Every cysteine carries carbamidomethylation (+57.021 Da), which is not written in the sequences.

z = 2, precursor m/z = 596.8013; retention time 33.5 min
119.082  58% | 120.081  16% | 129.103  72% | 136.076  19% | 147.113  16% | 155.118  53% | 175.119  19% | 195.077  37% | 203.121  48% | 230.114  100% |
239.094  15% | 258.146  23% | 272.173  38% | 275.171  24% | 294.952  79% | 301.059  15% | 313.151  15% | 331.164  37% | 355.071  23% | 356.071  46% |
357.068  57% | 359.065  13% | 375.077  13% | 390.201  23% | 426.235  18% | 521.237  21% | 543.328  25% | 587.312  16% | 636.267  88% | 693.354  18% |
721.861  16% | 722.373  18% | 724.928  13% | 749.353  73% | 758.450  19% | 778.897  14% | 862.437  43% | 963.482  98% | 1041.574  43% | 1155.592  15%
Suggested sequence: TQTLLN(+0.98)MDQK
Probability: 0.99
Monoisotopic mass: 1191.5805 Da
Precursor mass error: +6.3 ppm
Matched intensity: 47%
Backbone bonds with an ion: 8 of 9
From protein: Caspase-5 (CASP5, P51878)
Species: Homo sapiens
Precursor neutral mass: 1191.588 Da
Identified fragments:
119.082  58% = n/a | 120.081  16% = n/a | 129.103  72% = y1-18 | 136.076  19% = n/a | 147.113  16% = y1 | 155.118  53% = n/a | 175.119  19% = n/a | 195.077  37% = n/a | 203.121  48% = n/a | 230.114  100% = b2 |
239.094  15% = n/a | 258.146  23% = y2-17 | 272.173  38% = n/a | 275.171  24% = y2 | 294.952  79% = n/a | 301.059  15% = n/a | 313.151  15% = b3-18 | 331.164  37% = b3 | 355.071  23% = n/a | 356.071  46% = n/a |
357.068  57% = n/a | 359.065  13% = n/a | 375.077  13% = n/a | 390.201  23% = y3 | 426.235  18% = b4-18 | 521.237  21% = y4 | 543.328  25% = n/a | 587.312  16% = n/a | 636.267  88% = y5 | 693.354  18% = n/a |
721.861  16% = n/a | 722.373  18% = n/a | 724.928  13% = n/a | 749.353  73% = y6 | 758.450  19% = n/a | 778.897  14% = n/a | 862.437  43% = y7 | 963.482  98% = y8 | 1041.574  43% = n/a | 1155.592  15% = n/a

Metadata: The sample under study is from Homo sapiens. Frag. method: HCD.